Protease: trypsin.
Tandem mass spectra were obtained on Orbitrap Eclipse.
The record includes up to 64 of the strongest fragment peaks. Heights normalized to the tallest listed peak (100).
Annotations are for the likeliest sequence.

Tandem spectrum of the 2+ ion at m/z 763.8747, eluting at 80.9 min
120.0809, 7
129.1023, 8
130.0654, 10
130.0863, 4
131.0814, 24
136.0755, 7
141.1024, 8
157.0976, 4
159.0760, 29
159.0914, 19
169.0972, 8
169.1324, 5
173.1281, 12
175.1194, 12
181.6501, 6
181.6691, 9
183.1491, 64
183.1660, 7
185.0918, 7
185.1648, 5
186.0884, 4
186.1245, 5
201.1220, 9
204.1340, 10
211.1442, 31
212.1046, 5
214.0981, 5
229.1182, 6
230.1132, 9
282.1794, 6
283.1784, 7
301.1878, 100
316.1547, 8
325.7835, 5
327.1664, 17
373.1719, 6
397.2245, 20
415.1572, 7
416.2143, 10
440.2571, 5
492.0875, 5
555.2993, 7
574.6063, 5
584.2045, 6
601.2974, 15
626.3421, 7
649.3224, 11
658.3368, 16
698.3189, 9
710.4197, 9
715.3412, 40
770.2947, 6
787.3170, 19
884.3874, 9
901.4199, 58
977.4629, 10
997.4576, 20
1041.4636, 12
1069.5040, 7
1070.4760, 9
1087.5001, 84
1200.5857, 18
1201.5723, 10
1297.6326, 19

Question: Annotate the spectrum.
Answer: 204.1340 = y2 +GK, 301.1878 = y3 +P, 416.2143 = y4 +D, 601.2974 = y6 +GQ, 715.3412 = y7 +N, 901.4199 = y8 +W, 1087.5001 = y9 +W, 1200.5857 = y10 +I, 1297.6326 = y11 +P, 649.3224 = y11++, 159.0760 = b2 +SA, 230.1132 = b3 +A, 327.1664 = b4 +P, 440.2571 = b5 +I, 626.3421 = b6 +W, 129.1023 = y1-H2O, 130.0863 = y1-NH3, 186.1245 = y2-H2O, 283.1784 = y3-H2O, 698.3189 = y7-NH3, 884.3874 = y8-NH3, 1069.5040 = y9-H2O, 1070.4760 = y9-NH3, 212.1046 = b3-H2O, 131.0814 = a2, 141.1024 = internal-AP-CO, 169.0972 = internal-AP, 183.1491 = internal-PI-CO, 186.0884 = internal-GQ, 211.1442 = internal-PI, 397.2245 = internal-PIW, 415.1572 = internal-NGQD, 159.0914 = immonium W

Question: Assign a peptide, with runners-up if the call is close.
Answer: SAAPIWWNGQDPGK - confident

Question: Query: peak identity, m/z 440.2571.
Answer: m/z: 440.2571 | Ion: b5 | Description: the first 5 residues (SAAPI), charge 1+